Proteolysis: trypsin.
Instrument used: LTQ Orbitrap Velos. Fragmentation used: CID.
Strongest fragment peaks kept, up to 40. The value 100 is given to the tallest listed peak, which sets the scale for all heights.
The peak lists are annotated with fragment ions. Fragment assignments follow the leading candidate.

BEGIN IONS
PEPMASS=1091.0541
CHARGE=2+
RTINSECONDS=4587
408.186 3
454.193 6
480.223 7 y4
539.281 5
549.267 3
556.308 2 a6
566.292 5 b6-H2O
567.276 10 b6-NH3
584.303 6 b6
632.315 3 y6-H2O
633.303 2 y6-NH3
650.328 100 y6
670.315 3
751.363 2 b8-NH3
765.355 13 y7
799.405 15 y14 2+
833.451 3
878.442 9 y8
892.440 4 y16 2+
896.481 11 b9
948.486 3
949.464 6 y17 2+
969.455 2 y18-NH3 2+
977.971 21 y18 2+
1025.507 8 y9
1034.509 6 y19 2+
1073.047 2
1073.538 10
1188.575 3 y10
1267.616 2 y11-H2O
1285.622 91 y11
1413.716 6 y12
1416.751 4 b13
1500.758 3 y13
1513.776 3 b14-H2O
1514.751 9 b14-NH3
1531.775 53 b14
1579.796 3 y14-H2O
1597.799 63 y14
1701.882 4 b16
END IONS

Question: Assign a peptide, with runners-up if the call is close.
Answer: {"ILGNGEPSKPYFIDGISMSR": "99%"}